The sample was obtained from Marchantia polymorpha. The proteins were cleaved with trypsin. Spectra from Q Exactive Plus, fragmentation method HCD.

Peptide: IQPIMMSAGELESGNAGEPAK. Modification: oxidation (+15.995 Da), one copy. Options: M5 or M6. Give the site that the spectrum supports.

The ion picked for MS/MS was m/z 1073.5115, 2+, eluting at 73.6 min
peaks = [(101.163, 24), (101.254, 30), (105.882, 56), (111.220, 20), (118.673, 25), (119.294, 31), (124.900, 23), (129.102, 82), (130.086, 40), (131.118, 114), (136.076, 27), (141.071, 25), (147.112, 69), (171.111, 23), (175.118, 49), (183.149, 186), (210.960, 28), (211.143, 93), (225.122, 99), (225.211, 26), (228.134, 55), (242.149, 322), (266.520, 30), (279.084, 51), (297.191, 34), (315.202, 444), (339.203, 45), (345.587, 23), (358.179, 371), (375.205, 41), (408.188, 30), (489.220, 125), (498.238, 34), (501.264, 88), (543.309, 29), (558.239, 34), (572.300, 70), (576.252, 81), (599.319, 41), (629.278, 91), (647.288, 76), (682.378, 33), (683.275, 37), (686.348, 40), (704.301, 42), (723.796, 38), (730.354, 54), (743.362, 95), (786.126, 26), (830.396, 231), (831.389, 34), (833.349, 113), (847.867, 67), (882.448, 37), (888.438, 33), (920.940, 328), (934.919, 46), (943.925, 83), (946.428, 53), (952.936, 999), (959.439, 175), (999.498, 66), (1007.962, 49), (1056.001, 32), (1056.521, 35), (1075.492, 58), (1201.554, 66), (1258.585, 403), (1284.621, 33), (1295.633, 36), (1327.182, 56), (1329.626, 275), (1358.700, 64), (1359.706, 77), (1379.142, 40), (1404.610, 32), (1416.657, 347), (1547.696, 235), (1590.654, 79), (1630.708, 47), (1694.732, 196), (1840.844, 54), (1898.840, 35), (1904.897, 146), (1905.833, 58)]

The fragment evidence, b5 at 599.319 and y16 at 1547.696, agrees with M5 but not with M6. The modification resides on M5; written in full, IQPIM(ox)MSAGELESGNAGEPAK.

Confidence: very high
Marked peaks:
mz,ion
147.112,y1
315.202,y3
501.264,y5
572.300,y6
686.348,y7
743.362,y8
830.396,y9
959.439,y10
1201.554,y12
1258.585,y13
1329.626,y14
1416.657,y15
1547.696,y16
1694.732,y17
847.867,y17 2+
952.936,y19 2+
242.149,b2
339.203,b3
599.319,b5
730.354,b6
888.438,b8
129.102,y1-H2O
130.086,y1-NH3
297.191,y3-H2O
920.940,y19-CH4SO 2+
943.925,y19-H2O 2+
1007.962,y20-H2O 2+
225.122,b2-NH3
183.149,internal PI-CO
211.143,internal PI
279.084,internal M(ox)M
358.179,internal PIM(ox)
489.220,internal PIM(ox)M
576.252,internal PIM(ox)MS
647.288,internal PIM(ox)MSA